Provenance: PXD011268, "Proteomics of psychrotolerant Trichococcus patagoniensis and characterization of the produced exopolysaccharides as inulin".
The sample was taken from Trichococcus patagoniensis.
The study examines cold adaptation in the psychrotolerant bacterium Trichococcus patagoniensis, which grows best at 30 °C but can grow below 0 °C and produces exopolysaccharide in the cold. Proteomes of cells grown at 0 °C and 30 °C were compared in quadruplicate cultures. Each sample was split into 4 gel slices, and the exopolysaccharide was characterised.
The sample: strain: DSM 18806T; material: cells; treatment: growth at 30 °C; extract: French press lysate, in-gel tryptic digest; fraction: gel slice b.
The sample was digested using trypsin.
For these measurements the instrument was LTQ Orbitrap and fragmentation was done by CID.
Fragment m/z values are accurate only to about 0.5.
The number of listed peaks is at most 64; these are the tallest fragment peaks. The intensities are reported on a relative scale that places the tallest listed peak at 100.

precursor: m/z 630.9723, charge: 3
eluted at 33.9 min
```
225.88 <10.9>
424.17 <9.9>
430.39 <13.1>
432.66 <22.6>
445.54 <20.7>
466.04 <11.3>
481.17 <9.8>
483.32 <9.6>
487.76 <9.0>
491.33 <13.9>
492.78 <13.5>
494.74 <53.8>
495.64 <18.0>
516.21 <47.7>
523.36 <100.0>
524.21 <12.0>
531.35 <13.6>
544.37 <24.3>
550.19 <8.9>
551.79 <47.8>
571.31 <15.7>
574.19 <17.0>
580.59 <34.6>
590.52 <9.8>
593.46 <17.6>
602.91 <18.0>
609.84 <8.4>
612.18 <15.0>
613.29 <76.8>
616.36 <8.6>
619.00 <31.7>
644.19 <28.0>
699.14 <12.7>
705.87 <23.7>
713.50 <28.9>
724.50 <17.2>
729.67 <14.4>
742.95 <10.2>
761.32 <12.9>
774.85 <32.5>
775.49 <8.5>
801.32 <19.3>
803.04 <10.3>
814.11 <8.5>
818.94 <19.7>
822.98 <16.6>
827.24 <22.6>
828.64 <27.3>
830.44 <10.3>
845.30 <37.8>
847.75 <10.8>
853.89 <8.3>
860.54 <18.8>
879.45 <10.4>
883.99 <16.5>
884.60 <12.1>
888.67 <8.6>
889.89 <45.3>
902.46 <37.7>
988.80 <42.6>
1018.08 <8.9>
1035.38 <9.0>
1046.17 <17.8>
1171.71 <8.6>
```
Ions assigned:
y6 644.19
y9 845.30
y13 2+ 593.46
y15 2+ 729.67
y17 2+ 822.98
b4 432.66
b6 705.87
b7 818.94
b8 889.89
b9 2+ 494.74
b10 1046.17
b10 2+ 523.36
b11 2+ 551.79
b12 2+ 580.59
Possible peptides: {"MDADC(cam)IIAVGGGSPIDTAK": "99%"}
PTMs: carbamidomethylation on C5
Theoretical neutral mass: 1889.8863 Da
Precursor mass error: +4.6 ppm
Cleavages seen: 10 of 18
Source protein: Lactaldehyde reductase (C8U37_110110, A0A2T5IK45)
Location: 86-104
Species: Trichococcus patagoniensis
Observed mass: 1889.895 Da
Order not fixed by the main ion series: M1-D2, A3-D4, C5-I6, P14-K19